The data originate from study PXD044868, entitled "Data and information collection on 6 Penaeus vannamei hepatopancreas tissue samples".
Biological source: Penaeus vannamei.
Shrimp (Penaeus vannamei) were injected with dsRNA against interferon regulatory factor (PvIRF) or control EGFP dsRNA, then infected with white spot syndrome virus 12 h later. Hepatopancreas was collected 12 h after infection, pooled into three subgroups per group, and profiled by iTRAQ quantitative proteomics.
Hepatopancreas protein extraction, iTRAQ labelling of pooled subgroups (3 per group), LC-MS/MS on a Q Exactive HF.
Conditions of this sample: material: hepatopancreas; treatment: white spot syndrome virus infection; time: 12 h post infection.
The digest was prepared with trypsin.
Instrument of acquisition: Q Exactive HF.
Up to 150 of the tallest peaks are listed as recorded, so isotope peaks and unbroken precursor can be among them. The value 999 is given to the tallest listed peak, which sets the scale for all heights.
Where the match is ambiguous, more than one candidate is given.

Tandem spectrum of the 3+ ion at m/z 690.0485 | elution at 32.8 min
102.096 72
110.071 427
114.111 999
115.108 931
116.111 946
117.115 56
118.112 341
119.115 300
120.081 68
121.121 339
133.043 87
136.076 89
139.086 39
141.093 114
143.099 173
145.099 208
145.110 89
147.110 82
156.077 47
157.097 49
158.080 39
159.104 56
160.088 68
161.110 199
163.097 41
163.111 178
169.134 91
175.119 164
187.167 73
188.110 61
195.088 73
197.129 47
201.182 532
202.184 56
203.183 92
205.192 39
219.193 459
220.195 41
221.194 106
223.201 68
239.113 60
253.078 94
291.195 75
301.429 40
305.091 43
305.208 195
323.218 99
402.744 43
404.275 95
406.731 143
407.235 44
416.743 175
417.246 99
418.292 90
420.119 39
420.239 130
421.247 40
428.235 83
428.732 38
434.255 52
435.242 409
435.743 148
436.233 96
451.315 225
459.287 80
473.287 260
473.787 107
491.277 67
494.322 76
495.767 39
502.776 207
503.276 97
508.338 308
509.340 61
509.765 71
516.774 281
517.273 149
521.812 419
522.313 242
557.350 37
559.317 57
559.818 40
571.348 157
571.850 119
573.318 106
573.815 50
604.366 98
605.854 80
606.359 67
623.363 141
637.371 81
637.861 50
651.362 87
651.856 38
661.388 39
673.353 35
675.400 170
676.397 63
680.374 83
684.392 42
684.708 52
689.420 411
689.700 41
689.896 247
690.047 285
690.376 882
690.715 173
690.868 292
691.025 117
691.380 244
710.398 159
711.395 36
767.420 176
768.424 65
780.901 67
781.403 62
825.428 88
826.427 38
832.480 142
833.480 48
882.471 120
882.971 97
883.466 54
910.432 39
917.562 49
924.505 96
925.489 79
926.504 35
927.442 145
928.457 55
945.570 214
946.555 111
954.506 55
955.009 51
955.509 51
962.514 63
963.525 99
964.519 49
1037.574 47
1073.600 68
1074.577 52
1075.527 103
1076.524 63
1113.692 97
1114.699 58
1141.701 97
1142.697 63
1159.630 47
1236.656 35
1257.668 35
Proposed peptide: [iTRAQ8plex]-LREELPVC[Carbamidomethyl]GSDGK[iTRAQ8plex]
ID confidence: 99%
Alternatives: none close
Molecular formula: C74[13C]14H150N24[15N]2O28S; Theoretical neutral mass: 2067.1244 Da; Precursor mass error: -0.4 ppm; Intensity explained: 41%; Backbone bonds with an ion: 10 of 12; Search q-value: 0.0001; Neutral mass: 2067.124 Da
Interpreted peaks:
- reporter ion, 114.111
- reporter ion, 116.111
- reporter ion, 115.108
- b6++, 521.812
- reporter ion, 118.112
- reporter ion, 121.121
- y2, 508.338
- reporter ion, 119.115
- precursor+++, 690.047
- b5++, 473.287
- b6++ isotope, 522.313
- y1, 451.315
- b5, 945.570
- y5, 767.420
- b4++, 416.743
- y4, 710.398
- b7++, 571.348
- y6, 927.442
- b4, 832.480
- y3, 623.363
- b7++ isotope, 571.850
- b5++ isotope, 473.787
- b4++ isotope, 417.246
- a7, 1113.692
- b7, 1141.701
- b1, 418.292
- imm C(cam), 133.043
- b8++, 651.362
- b11++, 780.901
- y5 isotope, 768.424
- b7 isotope, 1142.697
- b11++ isotope, 781.403
- y2 isotope, 509.340
- a7 isotope, 1114.699
- reporter ion, 117.115
- b4 isotope, 833.480
- int C[Carbamidomethyl]GS, 305.091
- y6-NH3, 910.432
- int C[Carbamidomethyl]GSD, 420.119
- y4 isotope, 711.395
- y9, 1236.656